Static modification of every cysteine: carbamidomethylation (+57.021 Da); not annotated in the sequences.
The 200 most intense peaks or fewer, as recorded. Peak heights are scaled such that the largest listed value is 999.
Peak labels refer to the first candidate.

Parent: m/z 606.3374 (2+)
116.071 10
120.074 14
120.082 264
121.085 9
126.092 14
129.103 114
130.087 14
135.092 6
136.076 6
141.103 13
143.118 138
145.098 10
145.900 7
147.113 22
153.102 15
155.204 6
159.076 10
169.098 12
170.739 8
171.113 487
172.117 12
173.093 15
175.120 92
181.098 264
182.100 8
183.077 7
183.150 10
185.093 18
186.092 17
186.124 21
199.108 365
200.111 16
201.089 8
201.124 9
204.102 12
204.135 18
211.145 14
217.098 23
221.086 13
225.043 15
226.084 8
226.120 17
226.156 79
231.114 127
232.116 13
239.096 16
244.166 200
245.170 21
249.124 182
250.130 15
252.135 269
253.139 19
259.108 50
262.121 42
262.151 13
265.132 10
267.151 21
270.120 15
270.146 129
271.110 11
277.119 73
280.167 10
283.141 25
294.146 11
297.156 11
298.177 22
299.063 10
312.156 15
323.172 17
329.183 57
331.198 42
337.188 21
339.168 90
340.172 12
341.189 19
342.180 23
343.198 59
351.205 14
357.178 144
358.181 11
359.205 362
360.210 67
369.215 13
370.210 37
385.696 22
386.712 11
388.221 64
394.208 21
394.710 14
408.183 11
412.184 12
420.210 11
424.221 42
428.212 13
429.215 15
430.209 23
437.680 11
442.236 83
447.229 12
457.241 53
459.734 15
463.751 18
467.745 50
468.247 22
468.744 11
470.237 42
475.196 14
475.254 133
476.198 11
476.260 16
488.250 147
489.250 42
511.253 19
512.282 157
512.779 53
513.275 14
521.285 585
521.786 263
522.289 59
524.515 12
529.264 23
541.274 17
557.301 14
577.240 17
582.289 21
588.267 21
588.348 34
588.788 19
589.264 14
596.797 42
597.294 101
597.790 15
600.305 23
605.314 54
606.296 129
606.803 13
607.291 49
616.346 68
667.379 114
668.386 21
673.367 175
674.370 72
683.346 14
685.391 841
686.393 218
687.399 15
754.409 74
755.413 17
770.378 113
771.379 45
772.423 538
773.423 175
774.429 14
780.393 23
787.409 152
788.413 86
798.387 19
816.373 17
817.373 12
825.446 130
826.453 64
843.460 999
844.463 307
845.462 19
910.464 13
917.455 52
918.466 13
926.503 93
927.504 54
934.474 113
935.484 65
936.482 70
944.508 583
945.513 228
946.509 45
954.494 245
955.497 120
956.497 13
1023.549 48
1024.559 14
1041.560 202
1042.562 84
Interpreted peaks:
y1	147.113
y2	244.166
y3	331.198
y4	388.221
y5	475.254
y7	685.391
y7^2	343.198
y8	772.423
y8^2	386.712
y9	843.460
y10	944.508
y11	1041.560
y11^2	521.285
b2	171.113
b4	369.215
y1-18	129.103
y1-17	130.087
y2-18	226.156
y4-18	370.210
y5-18	457.241
y7-18	667.379
y8-18	754.409
y9-18	825.446
y10-18	926.503
y10-18^2	463.751
y11-18	1023.549
y11-18^2	512.282
b2-18	153.102
b4-18	351.205
a2	143.118
int. AP-28	141.103
int. TA-28	145.098
int. AS	159.076
int. AP	169.098
int. TA	173.093
int. PT-18	181.098
int. PL-28	183.150
int. SP	185.093
int. PT	199.108
int. LS	201.124
int. PL	211.145
int. APT-18	252.135
int. APT	270.146
int. SPL-18	280.167
int. SPL	298.177
int. PTAS	357.178
b2 13C	172.117
int. PT-18 13C	182.100
int. PT 13C	200.111
y2 13C	245.170
int. APT-18 13C	253.139
int. PTAS 13C	358.181
y5 13C	476.260
y11-18^2 13C	512.779
y11^2 13C	521.786
y11^2 13C2	522.289
y7-18 13C	668.386
y7 13C	686.393
y7 13C2	687.399
y8-18 13C	755.413
y8 13C	773.423
y8 13C2	774.429
y9-18 13C	826.453
y9 13C	844.463
y9 13C2	845.462
y10-18 13C	927.504
y10 13C	945.513
y10 13C2	946.509
y11-18 13C	1024.559
y11 13C	1042.562
Putative peptide: VAPTASPLSGSPK (99%)
Modifications: none | Elemental formula: C53H90N14O18 | Precursor error: +3.7 ppm | Protein match: Mitogen-activated protein kinase kinase kinase 13 (MAP3K13, O43283) | Location: 562-574 | Protein's organism: Homo sapiens | Measured neutral mass: 1210.660 Da | Residues the ladder does not order: V1-A2, P7-L8

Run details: Biological source: Homo sapiens. Frag. method: HCD.